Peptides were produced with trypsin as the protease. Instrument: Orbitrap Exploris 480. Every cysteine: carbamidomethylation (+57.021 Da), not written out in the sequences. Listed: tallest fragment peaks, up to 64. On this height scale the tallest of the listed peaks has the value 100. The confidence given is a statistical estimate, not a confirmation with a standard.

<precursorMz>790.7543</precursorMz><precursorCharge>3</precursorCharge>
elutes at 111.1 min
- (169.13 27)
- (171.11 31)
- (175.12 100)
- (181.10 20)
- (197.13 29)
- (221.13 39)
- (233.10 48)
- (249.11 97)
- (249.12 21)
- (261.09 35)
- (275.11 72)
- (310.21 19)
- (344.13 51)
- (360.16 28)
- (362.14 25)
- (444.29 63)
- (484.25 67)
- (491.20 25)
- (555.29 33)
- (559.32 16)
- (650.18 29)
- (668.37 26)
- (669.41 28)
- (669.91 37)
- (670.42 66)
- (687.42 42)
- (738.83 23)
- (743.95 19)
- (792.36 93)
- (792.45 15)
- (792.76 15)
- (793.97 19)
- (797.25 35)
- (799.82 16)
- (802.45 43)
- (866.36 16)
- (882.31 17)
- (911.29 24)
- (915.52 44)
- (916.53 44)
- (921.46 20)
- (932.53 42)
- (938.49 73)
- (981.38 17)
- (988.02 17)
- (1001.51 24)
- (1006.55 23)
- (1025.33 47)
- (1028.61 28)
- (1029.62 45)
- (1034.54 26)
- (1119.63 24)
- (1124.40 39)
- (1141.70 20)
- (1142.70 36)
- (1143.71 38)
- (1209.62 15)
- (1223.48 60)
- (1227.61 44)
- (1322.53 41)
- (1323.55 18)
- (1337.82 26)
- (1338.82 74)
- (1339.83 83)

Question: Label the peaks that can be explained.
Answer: 175.12 [y1], 444.29 [y4], 559.32 [y5], 687.42 [y6], 802.45 [y7], 915.52 [y8], 1028.61 [y9], 1141.70 [y10], 1337.82 [y12], 669.41 [y12++], 261.09 [b2], 362.14 [b3], 344.13 [b3-H2O], 491.20 [b4-H2O], 233.10 [a2], 310.21 [int PVL], 669.91 [y12++ iso1], 916.53 [y8 iso1]

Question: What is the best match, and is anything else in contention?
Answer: M[Oxidation]P[Oxidation]TFFETFPVLLLDKDGIVR, probability 90%

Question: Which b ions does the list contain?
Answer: b2 and b3.

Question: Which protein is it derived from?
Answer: Photosystem II CP47 reaction center protein (psbB, P37255), residues 359 to 378.